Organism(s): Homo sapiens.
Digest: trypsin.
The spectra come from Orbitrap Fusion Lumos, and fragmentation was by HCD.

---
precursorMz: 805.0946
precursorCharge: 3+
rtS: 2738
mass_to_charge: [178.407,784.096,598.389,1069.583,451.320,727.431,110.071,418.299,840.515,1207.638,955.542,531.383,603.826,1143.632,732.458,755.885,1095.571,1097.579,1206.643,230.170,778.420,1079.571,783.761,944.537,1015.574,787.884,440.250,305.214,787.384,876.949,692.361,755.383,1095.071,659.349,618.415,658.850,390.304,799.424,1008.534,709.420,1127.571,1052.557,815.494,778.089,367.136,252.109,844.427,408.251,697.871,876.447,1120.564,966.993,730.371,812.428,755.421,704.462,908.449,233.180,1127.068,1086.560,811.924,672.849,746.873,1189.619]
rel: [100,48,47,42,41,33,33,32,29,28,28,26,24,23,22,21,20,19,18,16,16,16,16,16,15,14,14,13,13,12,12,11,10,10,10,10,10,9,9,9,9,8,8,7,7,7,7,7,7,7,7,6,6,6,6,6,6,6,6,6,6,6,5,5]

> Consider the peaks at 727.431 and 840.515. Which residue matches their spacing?
That is a gap of 113.084, so it matches leucine or isoleucine (L/I) (residue mass 113.084).

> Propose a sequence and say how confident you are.
[+304.2071]-LLSNM[+15.9949]EAQHNDLEFK[+304.2071] [firm, 99%]

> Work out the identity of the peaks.
- imm. H, 110.07
- int HN, 252.11
- whole tag, 305.21
- int HND, 367.14
- a1, 390.30
- b1, 418.30
- y1, 451.32
- b2, 531.38
- y2, 598.39
- y7++, 603.83
- b3, 618.42
- y8-H2O++, 658.85
- y8-H2O++ iso1, 659.35
- b9++, 672.85
- a4, 704.46
- y3-H2O, 709.42
- y3, 727.43
- b4, 732.46
- prec-CH4SO+++, 783.76
- b11++, 787.38
- b11++ iso1, 787.88
- prec-NH3+++, 799.42
- b5-CH4SO, 815.49
- y4, 840.52
- b13++, 908.45
- b6-CH4SO, 944.54
- y5, 955.54
- b6, 1008.53
- b7-CH4SO, 1015.57
- y6-NH3, 1052.56
- y6, 1069.58
- b7, 1079.57
- b8-CH4SO, 1143.63
- b8-H2O, 1189.62
- y7, 1206.64
- b8, 1207.64

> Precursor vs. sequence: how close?
Expected m/z 805.0941; deviation +0.6 ppm.